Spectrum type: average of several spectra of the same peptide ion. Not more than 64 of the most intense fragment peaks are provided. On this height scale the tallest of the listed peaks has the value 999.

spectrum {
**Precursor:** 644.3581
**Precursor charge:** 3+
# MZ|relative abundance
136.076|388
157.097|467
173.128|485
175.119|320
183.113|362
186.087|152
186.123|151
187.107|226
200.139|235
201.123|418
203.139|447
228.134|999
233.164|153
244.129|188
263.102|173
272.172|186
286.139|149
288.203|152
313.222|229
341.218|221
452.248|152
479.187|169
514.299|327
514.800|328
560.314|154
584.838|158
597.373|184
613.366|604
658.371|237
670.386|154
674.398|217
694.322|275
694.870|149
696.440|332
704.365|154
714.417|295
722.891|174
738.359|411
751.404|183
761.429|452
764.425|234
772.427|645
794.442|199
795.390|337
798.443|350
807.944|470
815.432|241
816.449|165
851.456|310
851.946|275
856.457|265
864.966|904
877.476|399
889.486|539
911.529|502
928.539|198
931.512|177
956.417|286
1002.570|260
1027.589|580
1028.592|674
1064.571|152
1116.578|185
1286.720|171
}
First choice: VTSIDKAN(+0.98)VLQSSILWR
Conf.: probable, 90%
Modified residues: deamidation on N8; Chemical formula: C86H143N23O27; Calculated mass: 1930.0524 Da; Bonds covered: 6 of 16; Order not fixed by the main ion series: V1-T2, S3-V9, S13-W16
Labelled peaks: y1 = 175.119 | y5 = 674.398 | y6 = 761.429 | y7 = 889.486 | y8 = 1002.570 | b2 = 201.123 | b2-18 = 183.113 | a2 = 173.128

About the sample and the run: Sample origin: Escherichia coli. Tandem mass spectra were obtained by HCD.